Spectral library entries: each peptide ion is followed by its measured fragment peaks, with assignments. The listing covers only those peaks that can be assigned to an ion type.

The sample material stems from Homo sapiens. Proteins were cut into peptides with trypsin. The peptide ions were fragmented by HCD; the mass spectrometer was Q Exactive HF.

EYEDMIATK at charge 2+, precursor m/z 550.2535
	129.102 [30] [y1-H2O]
	130.086 [21] [y1-NH3]
	136.076 [88] [Y immonium]
	147.113 [49] [y1]
	173.092 [6] [int. AT]
	227.066 [9] [int. ED-H2O]
	230.150 [15] [y2-H2O]
	245.077 [25] [int. ED]
	247.076 [13] [int. DM]
	248.160 [67] [y2]
	265.118 [87] [a2]
	275.102 [39] [b2-H2O]
	293.112 [7] [b2]
	301.187 [14] [y3-H2O]
	319.198 [100] [y3]
	358.106 [7] [int. EDM-H2O]
	360.158 [10] [int. DMI]
	376.117 [15] [int. EDM]
	404.145 [16] [b3-H2O]
	431.195 [8] [int. DMIA]
	432.281 [40] [y4]
	519.172 [60] [b4-H2O]
	563.322 [34] [y5]
	650.211 [5] [b5-H2O]
	660.336 [6] [y6-H2O]
	678.349 [62] [y6]
	789.380 [32] [y7-H2O]
	807.391 [51] [y7]
Posterior probability: 99%

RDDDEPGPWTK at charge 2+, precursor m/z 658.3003
	129.102 [50] [y1-H2O]
	130.086 [29] [y1-NH3]
	147.113 [52] [y1]
	155.081 [5] [int. PG]
	159.091 [4] [W immonium]
	230.150 [20] [y2-H2O]
	248.160 [63] [y2]
	256.144 [17] [int. PW-CO]
	272.135 [11] [b2]
	284.138 [11] [int. PW]
	385.186 [5] [int. PWT]
	387.162 [25] [b3]
	393.156 [10] [b7(2+)]
	434.237 [5] [y3]
	438.210 [7] [int. PGPW]
	441.683 [16] [b8(2+)]
	485.163 [9] [b4-NH3]
	502.189 [85] [b4]
	525.717 [9] [b9-H2O(2+)]
	531.292 [21] [y4]
	534.720 [6] [b9(2+)]
	539.258 [5] [int. PGPWT]
	585.247 [8] [b10(2+)]
	588.312 [9] [y5]
	603.237 [11] [a5]
	613.218 [5] [b5-H2O]
	614.206 [6] [b5-NH3]
	631.231 [96] [b5]
	649.292 [26] [precursor-H2O(2+)]
	649.789 [27] [precursor-NH3(2+)]
	667.355 [4] [y6-H2O]
	685.366 [49] [y6]
	728.280 [6] [b6]
	767.296 [18] [b7-H2O]
	768.278 [7] [b7-NH3]
	785.305 [100] [b7]
	796.398 [11] [y7-H2O]
	814.408 [11] [y7]
	882.352 [6] [b8]
	929.427 [7] [y8]
	1040.440 [51] [a9]
	1044.453 [4] [y9]
	1068.436 [40] [b9]
	1141.490 [11] [a10]
	1151.466 [11] [b10-H2O]
	1169.484 [19] [b10]
Posterior probability: 99%